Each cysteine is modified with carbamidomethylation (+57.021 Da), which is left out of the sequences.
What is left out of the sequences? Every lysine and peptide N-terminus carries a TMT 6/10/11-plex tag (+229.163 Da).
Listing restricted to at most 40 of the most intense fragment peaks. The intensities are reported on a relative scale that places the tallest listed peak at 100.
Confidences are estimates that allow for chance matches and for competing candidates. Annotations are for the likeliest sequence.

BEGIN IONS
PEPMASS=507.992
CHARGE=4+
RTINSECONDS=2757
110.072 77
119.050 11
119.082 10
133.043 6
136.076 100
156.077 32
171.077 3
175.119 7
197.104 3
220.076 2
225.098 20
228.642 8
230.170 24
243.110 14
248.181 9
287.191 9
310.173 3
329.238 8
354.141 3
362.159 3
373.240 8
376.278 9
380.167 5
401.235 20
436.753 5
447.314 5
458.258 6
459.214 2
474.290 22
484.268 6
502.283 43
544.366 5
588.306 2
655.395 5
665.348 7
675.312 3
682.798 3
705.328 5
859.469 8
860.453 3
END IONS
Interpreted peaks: y1 156.08, y2 243.11, y3 380.17, y8(2+) 459.21, y12(2+) 682.80, b1 287.19, b2 401.24, b3 502.28, b4 665.35, y2-H2O 225.10, y3-H2O 362.16, y6-H2O 675.31, b3-H2O 484.27, a2 373.24, a3 474.29, int(SHE) 354.14, immonium H 110.07, immonium C(cam) 133.04, immonium Y 136.08, intact tag 230.17
Match: GNTYTCSVSHEALHSH (0.99)
Molecular formula: C82[13C]4H130N25[15N]O29S | Calculated mass: 2027.9322 Da | Explained intensity: 78% | Bonds covered: 8 of 15 | Precursor neutral mass: 2027.939 Da | Stretches of unproven order: T5-V8, S9-L13

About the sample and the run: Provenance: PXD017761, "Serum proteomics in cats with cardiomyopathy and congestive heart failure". Derived from Felis catus. The sample: material: serum. Protein digestion was performed with trypsin. The experiment used Q Exactive as its mass spectrometer.